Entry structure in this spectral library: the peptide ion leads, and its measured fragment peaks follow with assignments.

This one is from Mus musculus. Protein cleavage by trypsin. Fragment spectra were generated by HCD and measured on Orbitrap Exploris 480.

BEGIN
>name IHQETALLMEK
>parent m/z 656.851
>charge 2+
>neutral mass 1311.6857
# Product m/z;Height;Ion
110.071;36;imm H
129.102;24;y(1)-H2O
130.087;7;y(1)-NH3
136.076;12;
136.231;6;
141.103;11;
147.113;23;y(1)
159.093;7;
166.061;50;
169.098;11;
223.156;19;a(2)
234.124;20;
251.151;66;b(2)
258.145;14;y(2)-H2O
266.125;10;internal HQ
276.156;12;y(2)
306.711;7;
335.411;6;
379.209;21;b(3)
389.922;7;
407.196;13;y(3)
411.245;12;
498.255;8;
508.254;8;b(4)
510.314;13;
521.280;8;
582.794;12;
589.306;8;
600.310;100;y(10)^2+
639.325;8;
648.341;12;parent-NH3^2+
652.333;10;
680.342;9;b(6)
742.411;11;
754.804;9;
759.868;10;
777.552;8;
793.421;24;b(7)
805.450;14;y(7)
906.504;12;b(8)
909.494;12;
934.490;27;y(8)
1045.528;19;y(9)-NH3
1062.555;69;y(9)
1127.159;7;
END
Confidence: 99%